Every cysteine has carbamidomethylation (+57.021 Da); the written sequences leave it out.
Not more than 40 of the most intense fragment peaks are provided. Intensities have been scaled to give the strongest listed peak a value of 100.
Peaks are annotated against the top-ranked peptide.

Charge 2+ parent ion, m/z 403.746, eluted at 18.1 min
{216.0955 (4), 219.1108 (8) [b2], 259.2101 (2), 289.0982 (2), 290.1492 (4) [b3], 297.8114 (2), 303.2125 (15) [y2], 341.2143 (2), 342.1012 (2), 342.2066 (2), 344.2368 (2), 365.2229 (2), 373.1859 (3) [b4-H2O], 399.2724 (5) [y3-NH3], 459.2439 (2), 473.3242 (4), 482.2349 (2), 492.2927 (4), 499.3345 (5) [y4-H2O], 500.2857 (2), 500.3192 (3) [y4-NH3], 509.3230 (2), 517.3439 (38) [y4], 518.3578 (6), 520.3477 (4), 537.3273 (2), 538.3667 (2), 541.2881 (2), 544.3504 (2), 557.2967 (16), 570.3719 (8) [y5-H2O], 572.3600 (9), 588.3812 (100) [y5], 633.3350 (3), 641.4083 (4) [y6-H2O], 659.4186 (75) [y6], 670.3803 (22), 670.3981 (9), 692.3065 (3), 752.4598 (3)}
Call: FAATLKR [very strong, 99%]
Formula: C37H63N11O9
Theoretical neutral mass: 805.4810 Da
Backbone bonds with an ion: 4 of 6
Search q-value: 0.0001
Order taken from the database: T4-L5, K6-R7

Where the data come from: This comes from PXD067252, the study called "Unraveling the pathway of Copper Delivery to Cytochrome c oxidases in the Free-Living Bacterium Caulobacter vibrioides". The sample is from Caulobacter vibrioides NA1000. Experimental condition: strain: NA1000; material: whole cells. Digestion: trypsin. What were the spectra measured on? timsTOF Pro.